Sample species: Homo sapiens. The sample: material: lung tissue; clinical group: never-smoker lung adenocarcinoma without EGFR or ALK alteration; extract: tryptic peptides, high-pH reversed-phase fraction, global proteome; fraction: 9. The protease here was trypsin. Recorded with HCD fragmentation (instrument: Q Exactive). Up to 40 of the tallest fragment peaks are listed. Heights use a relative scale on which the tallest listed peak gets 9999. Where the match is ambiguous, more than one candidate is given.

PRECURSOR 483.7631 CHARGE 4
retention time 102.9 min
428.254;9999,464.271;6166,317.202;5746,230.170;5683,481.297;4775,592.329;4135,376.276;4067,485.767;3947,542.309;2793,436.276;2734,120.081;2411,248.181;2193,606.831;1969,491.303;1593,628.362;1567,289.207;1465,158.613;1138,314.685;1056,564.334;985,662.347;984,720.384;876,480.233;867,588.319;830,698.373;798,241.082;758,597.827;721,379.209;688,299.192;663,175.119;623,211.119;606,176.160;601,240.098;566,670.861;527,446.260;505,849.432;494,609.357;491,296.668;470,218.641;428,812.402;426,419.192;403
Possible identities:
* (tmt)-SFQQELDARHDK(tmt) (confidence 99%)
Mods: a TMT 6/10/11-plex tag on the N-terminus and a TMT 6/10/11-plex tag on K12
Molecular formula: C78[13C]8H136N22[15N]2O26
Precursor error: -1.7 ppm
Share of listed intensity explained: 79%
Protein: Translin-associated protein X (TSNAX, Q99598)
Position in protein: 41-52
Species: Homo sapiens
Neutral mass: 1931.023 Da
Order taken from the database: A8-R9
Marked peaks:
120.081: immonium F
230.170: cleaved tag
289.207: a1
314.685: y3++
317.202: b1
376.276: y1
428.254: y5++
436.276: a2
446.260: b2-H2O
464.271: b2
480.233: internal DARH
485.767: y6++
491.303: y2
542.309: y7++
564.334: a3
592.329: b3
597.827: y8-H2O++
606.831: y8++
628.362: y3
662.347: y9-NH3++
670.861: y9++
720.384: b4
849.432: b5